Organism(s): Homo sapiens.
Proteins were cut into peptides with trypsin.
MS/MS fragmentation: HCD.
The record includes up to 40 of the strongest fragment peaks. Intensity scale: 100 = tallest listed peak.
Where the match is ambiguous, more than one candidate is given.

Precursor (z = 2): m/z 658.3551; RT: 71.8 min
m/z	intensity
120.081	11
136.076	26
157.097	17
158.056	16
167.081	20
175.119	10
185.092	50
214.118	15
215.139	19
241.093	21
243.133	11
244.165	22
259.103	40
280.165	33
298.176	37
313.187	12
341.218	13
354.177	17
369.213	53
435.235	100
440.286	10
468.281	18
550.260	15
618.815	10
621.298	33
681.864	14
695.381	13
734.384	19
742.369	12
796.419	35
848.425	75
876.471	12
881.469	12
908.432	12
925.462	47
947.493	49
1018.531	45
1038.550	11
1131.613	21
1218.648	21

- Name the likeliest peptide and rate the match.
  PSLAVNLADPYR 99%

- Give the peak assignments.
  435.235 is y3 | 848.425 is y7 | 369.213 is b4 | 185.092 is b2 | 947.493 is y8 | 1018.531 is y9 | 298.176 is b3 | 621.298 is y5 | 280.165 is b3-H2O | 136.076 is imm(Y) | 1131.613 is y10 | 1218.648 is y11 | 167.081 is b2-H2O | 734.384 is y6 | 468.281 is b5 | 157.097 is a2 | 550.260 is y4 | 214.118 is internal-VN | 341.218 is a4 | 881.469 is b9 | 175.119 is y1 | 440.286 is a5

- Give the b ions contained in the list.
  b2, b3, b4, b5 and b9.